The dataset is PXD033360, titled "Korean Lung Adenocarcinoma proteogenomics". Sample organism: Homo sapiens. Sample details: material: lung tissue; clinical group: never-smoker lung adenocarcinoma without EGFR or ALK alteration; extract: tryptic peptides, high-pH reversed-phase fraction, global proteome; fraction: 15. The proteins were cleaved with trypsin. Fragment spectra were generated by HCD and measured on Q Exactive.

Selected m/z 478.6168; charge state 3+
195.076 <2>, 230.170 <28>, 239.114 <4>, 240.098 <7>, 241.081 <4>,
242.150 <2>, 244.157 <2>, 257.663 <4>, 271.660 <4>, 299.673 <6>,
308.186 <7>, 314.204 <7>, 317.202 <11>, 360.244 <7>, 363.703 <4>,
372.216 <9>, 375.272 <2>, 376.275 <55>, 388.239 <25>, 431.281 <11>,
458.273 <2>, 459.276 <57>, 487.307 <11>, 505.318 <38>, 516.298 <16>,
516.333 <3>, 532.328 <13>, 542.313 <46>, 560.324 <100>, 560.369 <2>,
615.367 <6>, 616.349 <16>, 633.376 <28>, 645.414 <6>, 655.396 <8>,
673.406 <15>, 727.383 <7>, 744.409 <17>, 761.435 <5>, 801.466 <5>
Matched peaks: y1 (376.275), y2 (505.318), y3 (633.376), y4 (761.435), b1 (317.202), b2 (388.239), b3 (459.276), b4 (560.324), b5 (673.406), b6 (801.466), y2-H2O (487.307), y2-H2O++ (244.157), y3-H2O (615.367), y3-NH3 (616.349), y3-H2O++ (308.186), y4-NH3 (744.409), y4-H2O++ (372.216), b4-H2O (542.313), b5-H2O (655.396), a2 (360.244), a3 (431.281), a4 (532.328), a5 (645.414), LQ internal (242.150), tag ion (230.170)
Candidates, best first:
  [+229.1629]-SAATLQQEK[+229.1629]	secure
Molecular formula: C56[13C]8H110N14[15N]2O20
Theoretical neutral mass: 1432.8291 Da
Precursor error: -0.4 ppm
Intensity explained: 87%
Protein's organism: Homo sapiens